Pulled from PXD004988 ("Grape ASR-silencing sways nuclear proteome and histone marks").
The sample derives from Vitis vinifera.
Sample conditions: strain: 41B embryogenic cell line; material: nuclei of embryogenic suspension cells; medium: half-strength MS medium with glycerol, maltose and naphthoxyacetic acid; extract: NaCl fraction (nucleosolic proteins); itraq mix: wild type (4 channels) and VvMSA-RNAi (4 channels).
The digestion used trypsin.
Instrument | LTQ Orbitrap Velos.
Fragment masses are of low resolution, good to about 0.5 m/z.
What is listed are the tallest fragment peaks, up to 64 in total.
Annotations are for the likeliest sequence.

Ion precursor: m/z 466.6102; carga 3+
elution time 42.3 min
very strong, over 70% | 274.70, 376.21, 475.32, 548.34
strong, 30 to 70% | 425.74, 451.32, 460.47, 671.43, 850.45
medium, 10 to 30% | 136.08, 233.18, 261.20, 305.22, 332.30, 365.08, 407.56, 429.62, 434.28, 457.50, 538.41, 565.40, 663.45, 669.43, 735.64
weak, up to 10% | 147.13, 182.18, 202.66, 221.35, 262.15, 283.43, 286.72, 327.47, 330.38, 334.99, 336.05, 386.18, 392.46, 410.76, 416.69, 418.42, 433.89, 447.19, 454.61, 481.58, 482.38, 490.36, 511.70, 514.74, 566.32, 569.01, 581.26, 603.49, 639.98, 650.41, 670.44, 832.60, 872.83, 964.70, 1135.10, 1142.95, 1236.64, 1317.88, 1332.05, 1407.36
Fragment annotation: 136.08: imm Y, 274.70: y2 2+, 332.30: y3 2+, 376.21: b1, 416.69: b5-H2O 2+, 425.74: b5 2+, 434.28: y1-NH3, 451.32: y1, 460.47: precursor-H2O 3+, 475.32: b2, 511.70: y6 2+, 548.34: y2, 663.45: y3, 850.45: b5
Interpretation: [+304.2054]-AVPYDPK[+304.2054]
Assignment confidence: 95%
PTMs: an iTRAQ 8-plex tag on the N-terminus and an iTRAQ 8-plex tag on K7; Matched intensity: 61%; Bonds covered: 5 of 6; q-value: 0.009